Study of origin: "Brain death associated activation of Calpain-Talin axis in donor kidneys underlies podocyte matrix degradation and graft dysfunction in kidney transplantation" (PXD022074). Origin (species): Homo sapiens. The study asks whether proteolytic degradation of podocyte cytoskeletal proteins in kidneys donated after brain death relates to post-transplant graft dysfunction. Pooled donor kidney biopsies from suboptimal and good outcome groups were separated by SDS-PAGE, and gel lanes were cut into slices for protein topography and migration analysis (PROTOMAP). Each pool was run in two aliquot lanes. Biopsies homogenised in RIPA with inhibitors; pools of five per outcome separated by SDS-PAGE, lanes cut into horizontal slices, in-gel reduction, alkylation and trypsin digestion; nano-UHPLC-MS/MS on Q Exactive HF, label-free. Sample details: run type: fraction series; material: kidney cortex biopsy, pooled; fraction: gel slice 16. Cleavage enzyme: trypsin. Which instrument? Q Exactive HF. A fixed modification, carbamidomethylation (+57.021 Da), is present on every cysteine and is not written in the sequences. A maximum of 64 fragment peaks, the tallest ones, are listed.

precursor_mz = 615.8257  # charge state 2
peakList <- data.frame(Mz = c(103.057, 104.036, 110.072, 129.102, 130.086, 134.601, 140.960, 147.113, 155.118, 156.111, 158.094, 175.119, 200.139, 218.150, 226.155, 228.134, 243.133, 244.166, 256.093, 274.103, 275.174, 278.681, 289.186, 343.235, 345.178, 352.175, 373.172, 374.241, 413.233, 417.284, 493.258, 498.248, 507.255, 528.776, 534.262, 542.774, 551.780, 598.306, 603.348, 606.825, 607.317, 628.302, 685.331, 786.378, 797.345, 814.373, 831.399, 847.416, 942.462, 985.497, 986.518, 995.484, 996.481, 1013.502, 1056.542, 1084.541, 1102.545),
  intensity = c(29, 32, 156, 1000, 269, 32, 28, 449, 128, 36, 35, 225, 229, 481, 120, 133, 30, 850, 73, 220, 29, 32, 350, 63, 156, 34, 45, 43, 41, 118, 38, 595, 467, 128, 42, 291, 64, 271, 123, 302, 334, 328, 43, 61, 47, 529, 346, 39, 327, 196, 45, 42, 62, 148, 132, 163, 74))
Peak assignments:
147.113 → y1 +K
218.150 → y2 +A
289.186 → y3 +A
417.284 → y4 +K
603.348 → y6 +GE
847.416 → y8 +ED
228.134 → b2 +NL
628.302 → b5 +RED
685.331 → b6 +G
814.373 → b7 +E
942.462 → b8 +K
1013.502 → b9 +A
507.255 → b9^2+
1084.541 → b10 +A
542.774 → b10^2+
129.102 → y1-H2O
130.086 → y1-NH3
985.497 → y9-H2O
493.258 → y9-H2O^2+
797.345 → b7-NH3
995.484 → b9-H2O
996.481 → b9-NH3
498.248 → b9-H2O^2+
534.262 → b10-NH3^2+
200.139 → a2
786.378 → a7
1056.542 → a10
606.825 → parent-H2O^2+
607.317 → parent-NH3^2+
Ranked matches: {"NLREDGEKAAK": 0.99}
Mods: none
Formula: C50H87N17O19
Precursor mass error: +0.4 ppm
Intensity explained: 69%
Cleavages seen: 8 of 10
Organism: Homo sapiens
Observed mass: 1229.637 Da
Order not shown by the fragments: N1-L2, E4-D5